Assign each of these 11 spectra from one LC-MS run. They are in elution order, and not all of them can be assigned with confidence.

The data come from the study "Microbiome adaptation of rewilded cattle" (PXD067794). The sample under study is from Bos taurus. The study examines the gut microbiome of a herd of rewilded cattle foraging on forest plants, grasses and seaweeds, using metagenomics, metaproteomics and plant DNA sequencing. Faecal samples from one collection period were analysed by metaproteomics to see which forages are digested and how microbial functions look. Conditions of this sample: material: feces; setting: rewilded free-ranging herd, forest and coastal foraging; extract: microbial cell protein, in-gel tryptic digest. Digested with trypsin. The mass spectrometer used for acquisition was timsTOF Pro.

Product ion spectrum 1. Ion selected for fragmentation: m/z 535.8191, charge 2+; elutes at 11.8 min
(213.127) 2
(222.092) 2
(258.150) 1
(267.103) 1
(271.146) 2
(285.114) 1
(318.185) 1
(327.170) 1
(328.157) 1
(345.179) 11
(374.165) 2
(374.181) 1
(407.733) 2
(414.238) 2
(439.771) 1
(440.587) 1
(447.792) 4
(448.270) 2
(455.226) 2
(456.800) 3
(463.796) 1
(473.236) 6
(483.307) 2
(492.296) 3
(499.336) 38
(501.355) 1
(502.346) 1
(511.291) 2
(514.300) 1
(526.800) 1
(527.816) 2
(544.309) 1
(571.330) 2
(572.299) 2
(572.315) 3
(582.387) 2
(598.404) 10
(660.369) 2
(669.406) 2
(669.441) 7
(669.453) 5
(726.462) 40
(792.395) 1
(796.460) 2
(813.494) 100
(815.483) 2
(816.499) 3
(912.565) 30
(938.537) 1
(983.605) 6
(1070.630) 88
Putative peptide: VTGSLGGPRVK (0.55)
Peak labels: {"y4": 499.336, "y7": 726.462, "y8": 813.494, "b3": 258.150, "b4": 345.179, "b7": 572.299, "y8-NH3": 796.460, "b4-H2O": 327.170, "a7": 544.309, "precursor": 1070.630}

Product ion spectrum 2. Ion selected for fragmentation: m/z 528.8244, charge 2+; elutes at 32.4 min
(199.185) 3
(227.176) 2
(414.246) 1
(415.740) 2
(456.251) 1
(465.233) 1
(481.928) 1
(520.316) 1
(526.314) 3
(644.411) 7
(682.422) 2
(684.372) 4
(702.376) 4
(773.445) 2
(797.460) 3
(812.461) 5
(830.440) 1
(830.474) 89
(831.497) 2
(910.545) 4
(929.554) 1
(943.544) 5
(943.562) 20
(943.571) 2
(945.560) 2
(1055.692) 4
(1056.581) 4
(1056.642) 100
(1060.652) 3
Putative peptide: LIGELRLDK (0.99)
PTMs: none | Formula: C47H85N13O14 | Monoisotopic mass: 1055.6339 Da | Organism: Bos taurus
Peak labels: {"y5": 644.411, "y6": 773.445, "y7": 830.474, "y7^2": 415.740, "y8": 943.562, "b2": 227.176, "b5": 526.314, "b6": 682.422, "b8": 910.545, "y7-H2O": 812.461, "precursor-NH3^2": 520.316, "precursor": 1056.642}

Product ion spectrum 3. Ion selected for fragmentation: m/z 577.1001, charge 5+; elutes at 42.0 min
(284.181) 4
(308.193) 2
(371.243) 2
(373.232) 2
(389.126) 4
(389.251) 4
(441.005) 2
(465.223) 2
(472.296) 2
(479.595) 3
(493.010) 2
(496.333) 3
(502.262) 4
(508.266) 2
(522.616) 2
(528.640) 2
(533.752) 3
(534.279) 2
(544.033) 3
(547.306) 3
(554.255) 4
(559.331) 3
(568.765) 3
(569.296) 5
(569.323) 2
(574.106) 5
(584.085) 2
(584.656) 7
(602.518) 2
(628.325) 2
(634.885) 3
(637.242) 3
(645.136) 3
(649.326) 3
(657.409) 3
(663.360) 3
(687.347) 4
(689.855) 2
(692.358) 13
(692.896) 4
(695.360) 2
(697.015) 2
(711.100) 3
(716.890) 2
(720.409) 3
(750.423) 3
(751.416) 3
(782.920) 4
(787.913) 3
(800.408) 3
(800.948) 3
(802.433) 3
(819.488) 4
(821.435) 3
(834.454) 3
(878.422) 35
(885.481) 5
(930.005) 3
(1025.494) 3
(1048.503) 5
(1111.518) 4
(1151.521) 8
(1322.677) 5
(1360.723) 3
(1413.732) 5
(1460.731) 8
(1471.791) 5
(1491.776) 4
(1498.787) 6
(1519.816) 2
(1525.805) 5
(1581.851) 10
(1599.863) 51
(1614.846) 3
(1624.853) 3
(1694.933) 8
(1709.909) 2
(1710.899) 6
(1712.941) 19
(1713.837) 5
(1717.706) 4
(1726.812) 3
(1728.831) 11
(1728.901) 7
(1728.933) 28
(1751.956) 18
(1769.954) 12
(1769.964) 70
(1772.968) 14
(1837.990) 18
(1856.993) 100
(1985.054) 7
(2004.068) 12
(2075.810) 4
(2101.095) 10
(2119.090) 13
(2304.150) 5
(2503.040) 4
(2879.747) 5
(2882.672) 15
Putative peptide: KIFTSDADFSGITDDHKLAVSHVIHK (0.99)
PTMs: none | Formula: C129H201N35O40 | Monoisotopic mass: 2880.4770 Da
Peak labels: {"y4": 496.333, "y6": 720.409, "y7": 819.488, "y11^2": 634.885, "y13": 1498.787, "y14": 1599.863, "y15": 1712.941, "y16": 1769.964, "y16^2": 885.481, "y17": 1856.993, "y18": 2004.068, "y19": 2119.090, "b3": 389.251, "b6": 692.358, "b8": 878.422, "b9": 1025.494, "y14-H2O": 1581.851, "y15-H2O": 1694.933, "y16-H2O": 1751.956, "y19-H2O": 2101.095, "b3-H2O": 371.243, "b4-H2O": 472.296, "b5-H2O": 559.331, "b11-H2O": 1151.521}

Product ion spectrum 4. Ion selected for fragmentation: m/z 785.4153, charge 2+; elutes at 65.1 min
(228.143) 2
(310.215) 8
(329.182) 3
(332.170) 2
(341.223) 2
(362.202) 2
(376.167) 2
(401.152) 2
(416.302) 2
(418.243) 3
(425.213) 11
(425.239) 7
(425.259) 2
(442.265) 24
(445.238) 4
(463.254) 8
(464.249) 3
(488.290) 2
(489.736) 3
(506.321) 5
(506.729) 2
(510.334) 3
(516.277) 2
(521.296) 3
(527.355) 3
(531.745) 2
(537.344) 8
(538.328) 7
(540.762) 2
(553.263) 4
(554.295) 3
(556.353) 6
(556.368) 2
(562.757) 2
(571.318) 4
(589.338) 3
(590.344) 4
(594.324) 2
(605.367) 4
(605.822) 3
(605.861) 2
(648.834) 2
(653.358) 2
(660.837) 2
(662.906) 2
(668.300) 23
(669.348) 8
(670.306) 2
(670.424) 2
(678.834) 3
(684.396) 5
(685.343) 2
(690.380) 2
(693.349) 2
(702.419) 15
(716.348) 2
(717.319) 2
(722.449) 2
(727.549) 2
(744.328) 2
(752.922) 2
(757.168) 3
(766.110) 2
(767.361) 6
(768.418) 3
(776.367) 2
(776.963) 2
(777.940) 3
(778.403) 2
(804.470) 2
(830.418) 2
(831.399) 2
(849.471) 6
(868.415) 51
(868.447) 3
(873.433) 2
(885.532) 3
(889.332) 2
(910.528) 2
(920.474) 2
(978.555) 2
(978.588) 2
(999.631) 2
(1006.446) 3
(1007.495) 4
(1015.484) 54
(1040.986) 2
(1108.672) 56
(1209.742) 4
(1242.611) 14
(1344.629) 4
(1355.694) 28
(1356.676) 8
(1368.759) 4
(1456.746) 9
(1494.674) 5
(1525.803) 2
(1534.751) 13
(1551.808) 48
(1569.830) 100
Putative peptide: ITLNLFTVDQSYR (0.99)
PTMs: none | Formula: C71H112N18O22 | Monoisotopic mass: 1568.8199 Da | Organism: Bos taurus
Peak labels: {"y3": 425.213, "y5": 668.300, "y6": 767.361, "y7": 868.415, "y8": 1015.484, "y10": 1242.611, "y11": 1355.694, "y12": 1456.746, "b4": 442.265, "b6": 702.419, "y11-H2O^2": 669.348, "b3-H2O": 310.215, "b4-NH3": 425.239, "b5-H2O": 537.344, "b5-NH3": 538.328, "precursor": 1569.830, "TLN internal": 329.182, "LNLF internal": 488.290}

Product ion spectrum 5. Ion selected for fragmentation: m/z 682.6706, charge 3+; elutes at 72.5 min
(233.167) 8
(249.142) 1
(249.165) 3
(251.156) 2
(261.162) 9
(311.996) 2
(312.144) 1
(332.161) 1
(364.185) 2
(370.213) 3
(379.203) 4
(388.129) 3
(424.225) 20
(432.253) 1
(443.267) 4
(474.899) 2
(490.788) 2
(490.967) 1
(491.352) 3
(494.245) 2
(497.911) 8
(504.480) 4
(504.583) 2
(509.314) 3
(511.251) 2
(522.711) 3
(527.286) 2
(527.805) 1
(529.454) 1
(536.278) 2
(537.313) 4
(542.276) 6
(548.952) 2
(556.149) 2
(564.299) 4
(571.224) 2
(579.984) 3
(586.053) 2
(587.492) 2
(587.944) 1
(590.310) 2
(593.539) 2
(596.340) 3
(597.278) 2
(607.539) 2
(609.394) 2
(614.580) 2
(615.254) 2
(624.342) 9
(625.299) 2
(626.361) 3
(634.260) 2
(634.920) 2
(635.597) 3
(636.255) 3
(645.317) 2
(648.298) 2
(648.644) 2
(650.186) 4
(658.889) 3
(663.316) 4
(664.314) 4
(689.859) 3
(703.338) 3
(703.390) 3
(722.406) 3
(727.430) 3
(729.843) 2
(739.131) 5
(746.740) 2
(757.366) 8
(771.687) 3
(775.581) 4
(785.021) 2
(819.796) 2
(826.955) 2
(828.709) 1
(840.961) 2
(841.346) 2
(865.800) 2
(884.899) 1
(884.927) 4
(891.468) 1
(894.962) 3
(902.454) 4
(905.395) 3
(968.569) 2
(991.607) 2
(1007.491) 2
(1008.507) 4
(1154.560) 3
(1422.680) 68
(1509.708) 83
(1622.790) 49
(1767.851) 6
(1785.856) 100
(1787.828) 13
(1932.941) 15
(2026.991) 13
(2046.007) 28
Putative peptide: LFYLSPGNFFFGHSPTSK (0.90)
PTMs: none | Formula: C100H136N22O25 | Monoisotopic mass: 2045.0047 Da | Organism: Bos taurus
Peak labels: {"y4": 432.253, "y9": 1007.491, "y10": 1154.560, "y12^2": 663.316, "y13": 1422.680, "y14": 1509.708, "y15": 1622.790, "y16": 1785.856, "y17": 1932.941, "b2": 261.162, "b3": 424.225, "b4": 537.313, "b5": 624.342, "y13-NH3^2": 703.338, "y16-H2O": 1767.851, "y16-NH3^2": 884.927, "b6-H2O": 703.390, "a2": 233.167, "a4": 509.314, "a5": 596.340, "precursor": 2046.007, "YLS internal": 364.185}

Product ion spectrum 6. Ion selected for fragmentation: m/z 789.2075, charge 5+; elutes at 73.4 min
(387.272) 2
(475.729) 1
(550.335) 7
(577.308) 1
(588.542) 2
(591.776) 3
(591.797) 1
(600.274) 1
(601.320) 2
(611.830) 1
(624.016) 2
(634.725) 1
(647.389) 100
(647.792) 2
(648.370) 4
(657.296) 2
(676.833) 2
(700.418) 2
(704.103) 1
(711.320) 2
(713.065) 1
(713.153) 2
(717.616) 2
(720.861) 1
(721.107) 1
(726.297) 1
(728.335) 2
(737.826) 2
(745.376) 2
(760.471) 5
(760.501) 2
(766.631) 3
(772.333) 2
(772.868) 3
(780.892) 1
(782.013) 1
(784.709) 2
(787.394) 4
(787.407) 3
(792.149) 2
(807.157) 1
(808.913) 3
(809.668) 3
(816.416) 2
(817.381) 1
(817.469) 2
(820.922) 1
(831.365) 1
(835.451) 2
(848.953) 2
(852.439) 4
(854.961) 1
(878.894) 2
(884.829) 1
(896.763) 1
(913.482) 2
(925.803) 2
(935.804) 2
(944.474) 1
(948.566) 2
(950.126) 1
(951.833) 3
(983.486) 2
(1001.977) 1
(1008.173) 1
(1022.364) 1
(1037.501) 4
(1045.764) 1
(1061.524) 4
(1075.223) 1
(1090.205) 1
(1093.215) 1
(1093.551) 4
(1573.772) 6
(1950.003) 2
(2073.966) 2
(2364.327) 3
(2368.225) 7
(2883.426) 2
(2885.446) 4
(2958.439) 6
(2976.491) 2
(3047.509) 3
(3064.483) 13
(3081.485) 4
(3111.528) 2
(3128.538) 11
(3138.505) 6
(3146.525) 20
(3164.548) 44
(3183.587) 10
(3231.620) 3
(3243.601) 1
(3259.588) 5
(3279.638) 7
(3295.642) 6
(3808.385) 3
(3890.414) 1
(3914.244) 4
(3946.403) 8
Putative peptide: EGFGHLSPTGNTEFWLGNEKIHLISTQSTIPYVLR (0.90)
PTMs: none | Formula: C180H273N47O53 | Monoisotopic mass: 3941.0112 Da | Organism: Bos taurus
Peak labels: {"y3": 387.272, "y4": 550.335, "y5": 647.389, "y6": 760.471, "b7": 728.335, "b14^2": 737.826, "b28": 3081.485, "b29^3": 1061.524, "b30": 3295.642, "b16-NH3^2": 878.894, "b27-H2O": 2976.491, "b28-NH3": 3064.483, "b29-H2O": 3164.548}

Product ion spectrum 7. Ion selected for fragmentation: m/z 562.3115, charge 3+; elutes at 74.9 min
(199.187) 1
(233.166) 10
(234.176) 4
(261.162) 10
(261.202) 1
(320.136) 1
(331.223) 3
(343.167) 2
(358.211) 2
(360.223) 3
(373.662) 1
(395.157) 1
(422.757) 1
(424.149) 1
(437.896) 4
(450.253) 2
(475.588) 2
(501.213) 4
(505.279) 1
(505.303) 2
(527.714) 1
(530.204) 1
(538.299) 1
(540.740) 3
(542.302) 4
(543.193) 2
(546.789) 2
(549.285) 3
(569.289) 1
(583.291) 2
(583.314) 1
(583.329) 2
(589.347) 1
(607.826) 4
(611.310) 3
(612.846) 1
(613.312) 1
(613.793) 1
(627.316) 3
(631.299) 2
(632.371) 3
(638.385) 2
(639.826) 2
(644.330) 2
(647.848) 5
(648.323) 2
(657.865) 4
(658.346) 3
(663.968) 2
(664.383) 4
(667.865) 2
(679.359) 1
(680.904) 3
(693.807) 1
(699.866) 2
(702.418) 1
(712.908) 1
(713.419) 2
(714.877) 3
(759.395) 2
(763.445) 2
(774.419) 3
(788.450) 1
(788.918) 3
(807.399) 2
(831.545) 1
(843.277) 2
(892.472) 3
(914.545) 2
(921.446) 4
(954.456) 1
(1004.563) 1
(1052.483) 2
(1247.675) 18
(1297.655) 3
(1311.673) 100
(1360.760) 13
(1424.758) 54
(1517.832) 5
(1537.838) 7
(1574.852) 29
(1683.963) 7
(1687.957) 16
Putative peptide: FLLPFIFRDM(+15.99)ELK (0.95)
PTMs: oxidation on M10 | Formula: C82H125N17O19S | Monoisotopic mass: 1683.9058 Da | Organism: Bos taurus
Peak labels: {"y6": 807.399, "y10": 1311.673, "y10^3": 437.896, "y11": 1424.758, "y11^3": 475.588, "y12": 1537.838, "b2": 261.162, "y10-CH4SO": 1247.675, "y11-CH4SO": 1360.760, "a2": 233.166, "LPF internal": 358.211, "PFIF internal": 505.279}

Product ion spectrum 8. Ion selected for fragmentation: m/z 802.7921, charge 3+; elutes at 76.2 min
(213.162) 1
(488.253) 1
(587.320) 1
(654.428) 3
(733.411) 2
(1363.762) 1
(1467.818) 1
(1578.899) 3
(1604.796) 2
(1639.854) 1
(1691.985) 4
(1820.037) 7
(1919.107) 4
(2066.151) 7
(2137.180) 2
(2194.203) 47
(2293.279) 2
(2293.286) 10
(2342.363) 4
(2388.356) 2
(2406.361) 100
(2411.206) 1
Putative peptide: IVGAM(+15.99)VQIITYRDYLPLVLGR (0.99)
PTMs: oxidation on M5 | Formula: C111H184N28O29S | Monoisotopic mass: 2405.3505 Da | Organism: Bos taurus
Peak labels: {"y6": 654.428, "y12^2": 733.411, "y13": 1578.899, "y14": 1691.985, "y15": 1820.037, "y16": 1919.107, "y17": 2066.151, "y18": 2137.180, "y19": 2194.203, "y20": 2293.279, "b2": 213.162, "b5": 488.253, "b6": 587.320, "b14": 1639.854, "precursor": 2406.361}

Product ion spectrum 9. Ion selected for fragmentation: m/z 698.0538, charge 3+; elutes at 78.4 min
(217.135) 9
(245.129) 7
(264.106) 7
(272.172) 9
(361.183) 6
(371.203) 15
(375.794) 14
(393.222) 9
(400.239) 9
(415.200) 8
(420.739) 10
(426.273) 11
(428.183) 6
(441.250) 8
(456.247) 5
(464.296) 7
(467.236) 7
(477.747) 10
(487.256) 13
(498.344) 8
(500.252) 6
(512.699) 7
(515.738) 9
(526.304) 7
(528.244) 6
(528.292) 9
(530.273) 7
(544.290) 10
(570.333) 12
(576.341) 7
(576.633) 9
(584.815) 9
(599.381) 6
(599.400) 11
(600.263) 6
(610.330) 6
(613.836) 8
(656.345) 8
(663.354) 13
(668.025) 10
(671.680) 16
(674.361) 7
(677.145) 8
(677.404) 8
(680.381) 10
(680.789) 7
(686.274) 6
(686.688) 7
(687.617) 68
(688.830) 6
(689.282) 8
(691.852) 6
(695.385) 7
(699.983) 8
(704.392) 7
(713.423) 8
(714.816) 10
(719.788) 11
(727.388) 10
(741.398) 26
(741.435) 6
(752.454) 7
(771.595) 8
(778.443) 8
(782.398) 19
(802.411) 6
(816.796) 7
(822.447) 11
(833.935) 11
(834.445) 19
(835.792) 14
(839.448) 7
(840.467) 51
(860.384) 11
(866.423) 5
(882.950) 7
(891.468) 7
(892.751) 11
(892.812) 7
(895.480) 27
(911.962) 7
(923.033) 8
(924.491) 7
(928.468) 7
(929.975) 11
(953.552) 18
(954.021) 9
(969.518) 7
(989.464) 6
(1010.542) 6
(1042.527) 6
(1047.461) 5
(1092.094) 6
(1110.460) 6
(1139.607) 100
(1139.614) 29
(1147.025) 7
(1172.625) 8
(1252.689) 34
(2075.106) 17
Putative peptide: IAAGLPM(+15.99)AVIPFLTANVSYK (0.90)
PTMs: oxidation on M7 | Formula: C98H158N22O26S | Monoisotopic mass: 2091.1438 Da | Organism: Bos taurus
Peak labels: {"y5": 610.330, "y7": 782.398, "y8": 895.480, "y10": 1139.607, "y11": 1252.689, "y15^2": 833.935, "b5": 426.273, "b8": 741.398, "b9": 840.467, "b10": 953.552, "y6-H2O": 663.354, "b9-H2O": 822.447, "GLPM(+15.99) internal": 415.200}

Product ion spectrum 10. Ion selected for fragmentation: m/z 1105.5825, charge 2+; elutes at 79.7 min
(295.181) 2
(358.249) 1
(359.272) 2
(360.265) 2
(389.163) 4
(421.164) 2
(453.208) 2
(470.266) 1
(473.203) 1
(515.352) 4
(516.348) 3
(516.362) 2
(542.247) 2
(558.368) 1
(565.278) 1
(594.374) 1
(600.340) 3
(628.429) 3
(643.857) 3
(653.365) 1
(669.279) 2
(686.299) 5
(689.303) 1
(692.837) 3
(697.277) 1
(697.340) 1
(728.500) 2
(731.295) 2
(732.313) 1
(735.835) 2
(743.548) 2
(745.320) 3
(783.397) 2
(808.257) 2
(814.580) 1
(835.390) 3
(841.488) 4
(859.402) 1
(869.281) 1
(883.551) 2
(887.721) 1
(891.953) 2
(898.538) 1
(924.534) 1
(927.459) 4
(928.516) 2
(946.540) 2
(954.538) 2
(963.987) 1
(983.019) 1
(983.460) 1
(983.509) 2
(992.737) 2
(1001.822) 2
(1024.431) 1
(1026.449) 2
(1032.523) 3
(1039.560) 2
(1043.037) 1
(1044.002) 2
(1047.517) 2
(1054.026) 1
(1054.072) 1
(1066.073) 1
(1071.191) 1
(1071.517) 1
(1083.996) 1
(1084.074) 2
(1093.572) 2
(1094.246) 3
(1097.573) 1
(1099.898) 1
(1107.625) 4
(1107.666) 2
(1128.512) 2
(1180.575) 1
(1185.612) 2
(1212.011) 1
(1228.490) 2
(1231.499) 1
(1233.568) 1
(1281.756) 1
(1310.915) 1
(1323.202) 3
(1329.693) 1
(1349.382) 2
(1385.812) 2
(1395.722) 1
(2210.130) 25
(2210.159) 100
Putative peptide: YTSFADAASQADGLALIGVLVK (0.60)
Peak labels: {"y3": 359.272, "y5": 515.352, "y6": 628.429, "b12": 1228.490, "b10-H2O": 1024.431, "precursor": 2210.159}

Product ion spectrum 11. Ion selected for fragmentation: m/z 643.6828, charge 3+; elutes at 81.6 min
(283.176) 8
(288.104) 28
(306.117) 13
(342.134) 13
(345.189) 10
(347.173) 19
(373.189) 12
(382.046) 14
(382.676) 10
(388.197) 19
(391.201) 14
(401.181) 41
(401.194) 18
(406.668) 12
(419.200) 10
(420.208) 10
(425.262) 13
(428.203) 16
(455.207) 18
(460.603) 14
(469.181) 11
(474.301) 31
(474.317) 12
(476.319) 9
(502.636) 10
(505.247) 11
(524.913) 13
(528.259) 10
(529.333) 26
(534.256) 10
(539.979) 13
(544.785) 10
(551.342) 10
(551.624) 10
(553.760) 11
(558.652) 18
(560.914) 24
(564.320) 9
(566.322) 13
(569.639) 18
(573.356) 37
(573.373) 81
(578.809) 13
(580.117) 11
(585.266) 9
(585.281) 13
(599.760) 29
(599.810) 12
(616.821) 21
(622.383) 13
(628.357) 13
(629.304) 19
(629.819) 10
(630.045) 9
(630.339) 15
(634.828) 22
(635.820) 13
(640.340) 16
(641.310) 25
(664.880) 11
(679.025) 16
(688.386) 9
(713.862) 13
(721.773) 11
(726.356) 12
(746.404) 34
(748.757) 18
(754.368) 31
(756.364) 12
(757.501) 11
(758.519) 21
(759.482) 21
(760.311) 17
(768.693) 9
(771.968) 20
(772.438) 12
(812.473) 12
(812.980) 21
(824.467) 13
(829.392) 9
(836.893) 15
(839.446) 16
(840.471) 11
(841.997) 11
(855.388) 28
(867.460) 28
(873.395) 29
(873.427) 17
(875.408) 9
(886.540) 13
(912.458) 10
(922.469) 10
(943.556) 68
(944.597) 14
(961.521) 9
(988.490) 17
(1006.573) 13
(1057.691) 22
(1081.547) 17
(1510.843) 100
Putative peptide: GM(+15.99)TIPEDILGEIAVSIVR (0.99)
PTMs: oxidation on M2 | Formula: C84H145N21O28S | Monoisotopic mass: 1928.0289 Da | Organism: Bos taurus
Peak labels: {"y4": 474.301, "y5": 573.373, "y7": 757.501, "y8": 886.540, "y9": 943.556, "y14": 1510.843, "y15^2": 812.473, "b3": 306.117, "b4": 419.200, "b7": 760.311, "b8": 873.395, "b3-H2O": 288.104, "b4-H2O": 401.181, "b8-H2O": 855.388, "a4": 391.201, "y15^2 13C": 812.980}